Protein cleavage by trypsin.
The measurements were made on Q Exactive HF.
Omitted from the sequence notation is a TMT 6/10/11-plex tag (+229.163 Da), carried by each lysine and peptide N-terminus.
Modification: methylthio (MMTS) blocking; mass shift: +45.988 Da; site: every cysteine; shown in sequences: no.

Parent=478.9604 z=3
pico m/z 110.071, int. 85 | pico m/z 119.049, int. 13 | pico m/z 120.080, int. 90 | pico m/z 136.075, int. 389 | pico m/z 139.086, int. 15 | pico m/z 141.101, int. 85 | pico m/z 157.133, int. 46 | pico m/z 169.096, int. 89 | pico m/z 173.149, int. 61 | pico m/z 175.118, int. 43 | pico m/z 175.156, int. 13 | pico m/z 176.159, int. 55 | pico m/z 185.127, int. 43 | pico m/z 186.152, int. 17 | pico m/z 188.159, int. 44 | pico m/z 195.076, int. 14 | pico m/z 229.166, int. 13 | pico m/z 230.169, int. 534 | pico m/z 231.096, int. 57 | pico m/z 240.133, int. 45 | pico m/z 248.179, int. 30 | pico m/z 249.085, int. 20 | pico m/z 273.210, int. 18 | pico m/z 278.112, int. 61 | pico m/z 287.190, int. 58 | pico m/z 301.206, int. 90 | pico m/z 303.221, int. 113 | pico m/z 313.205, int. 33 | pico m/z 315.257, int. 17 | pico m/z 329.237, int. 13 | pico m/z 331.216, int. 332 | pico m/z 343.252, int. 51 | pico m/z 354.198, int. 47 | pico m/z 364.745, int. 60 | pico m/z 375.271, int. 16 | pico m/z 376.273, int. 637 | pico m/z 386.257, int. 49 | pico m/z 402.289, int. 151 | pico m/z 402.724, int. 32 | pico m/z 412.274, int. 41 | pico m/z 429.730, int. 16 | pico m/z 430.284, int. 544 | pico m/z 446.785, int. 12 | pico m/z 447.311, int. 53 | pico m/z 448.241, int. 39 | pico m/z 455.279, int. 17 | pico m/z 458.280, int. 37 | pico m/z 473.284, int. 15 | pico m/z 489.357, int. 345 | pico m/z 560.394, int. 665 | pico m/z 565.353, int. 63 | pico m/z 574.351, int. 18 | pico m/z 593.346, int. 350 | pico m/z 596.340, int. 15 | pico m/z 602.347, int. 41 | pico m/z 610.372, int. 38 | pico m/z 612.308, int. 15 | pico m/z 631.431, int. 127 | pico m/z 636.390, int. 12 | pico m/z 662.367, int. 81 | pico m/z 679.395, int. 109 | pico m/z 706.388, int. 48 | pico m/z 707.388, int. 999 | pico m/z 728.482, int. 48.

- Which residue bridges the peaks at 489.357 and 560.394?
  The interval measures 71.037 and matches alanine (A), residue mass 71.037.

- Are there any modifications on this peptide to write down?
  No, none to report.

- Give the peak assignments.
    376.273 y1
  489.357 y2
  560.394 y3
  631.431 y4
  728.482 y5
  364.745 y5++
  331.216 b1
  430.284 b2
  593.346 b3
  707.388 b4
  412.274 b2-H2O
  303.221 a1
  402.289 a2
  565.353 a3
  679.395 a4
  473.284 precursor-NH3+++
  141.101 int(PA-CO)
  157.133 int(AL-CO)
  169.096 int(PA)
  185.127 int(AL)
  240.133 int(PAA)
  278.112 int(YN)
  136.075 Y immonium
  230.169 tag ion

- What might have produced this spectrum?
  - TVYNPAALK - 99%

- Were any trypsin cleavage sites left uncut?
  No, none.